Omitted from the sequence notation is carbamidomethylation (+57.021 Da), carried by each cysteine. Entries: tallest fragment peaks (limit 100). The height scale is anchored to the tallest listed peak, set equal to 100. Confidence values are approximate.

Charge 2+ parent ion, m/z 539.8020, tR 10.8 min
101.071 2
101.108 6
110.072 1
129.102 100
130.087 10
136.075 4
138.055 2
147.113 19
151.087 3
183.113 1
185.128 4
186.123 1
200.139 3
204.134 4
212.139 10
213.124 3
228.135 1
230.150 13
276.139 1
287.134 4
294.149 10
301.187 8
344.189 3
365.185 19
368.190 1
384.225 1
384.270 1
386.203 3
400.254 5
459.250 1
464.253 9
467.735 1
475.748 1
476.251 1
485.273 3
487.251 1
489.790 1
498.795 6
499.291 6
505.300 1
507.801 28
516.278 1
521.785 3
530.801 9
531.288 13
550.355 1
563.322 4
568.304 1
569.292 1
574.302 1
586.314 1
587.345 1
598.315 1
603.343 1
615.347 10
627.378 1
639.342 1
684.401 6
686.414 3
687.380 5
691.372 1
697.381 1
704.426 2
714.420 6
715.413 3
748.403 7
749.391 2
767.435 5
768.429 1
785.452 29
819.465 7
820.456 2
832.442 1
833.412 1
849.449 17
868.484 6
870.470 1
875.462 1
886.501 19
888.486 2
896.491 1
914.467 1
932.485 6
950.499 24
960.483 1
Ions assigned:
y_1 +K	147.113
y_2 +M(ox)	294.149
y_3 +A	365.185
y_4 +V	464.253
y_5 +V	563.322
y_7 +GQ	748.403
y_8 +T	849.449
y_9 +T	950.499
y_9++	475.748
b_2 +KT	230.150
b_5 +TGQ	516.278
b_6 +V	615.347
b_7 +V	714.420
b_8 +A	785.452
b_9 +M(ox)	932.485
y_1-H2O	129.102
y_1-NH3	130.087
y_2-H2O	276.139
y_3-CH4SO	301.187
y_4-CH4SO	400.254
y_6-CH4SO	627.378
y_7-CH4SO	684.401
y_9-CH4SO	886.501
b_2-H2O	212.139
b_2-NH3	213.124
b_6-NH3	598.315
b_7-NH3	697.381
b_8-H2O	767.435
b_8-NH3	768.429
b_8-H2O++	384.225
b_9-CH4SO	868.484
b_9-H2O	914.467
a_1	101.108
precursor-CH4SO++	507.801
precursor-NH3++	531.288
internal-QV-CO	200.139
internal-QV	228.135
internal-TGQ	287.134
internal-TGQV	386.203
Imm-Q	101.071
Proposed sequence: KTTGQVVAM(ox)K
Est. probability: 99%
Monoisotopic mass: 1077.5852 Da
Explained intensity: 80%
Bond coverage: 8 of 9
Source protein: Cyclin-dependent kinase 1 (CDK1, P06493)
Position in protein: 24-33
Observed mass: 1077.589 Da
Residues whose order the peaks leave open: G4-Q5

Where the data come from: The origin of the sample is Homo sapiens. Conditions of this sample: strain: SUP-B15; material: cells; extract: HLA class I bound peptides (immunoprecipitation); method: Q Exactive. Precursor fragmentation: HCD.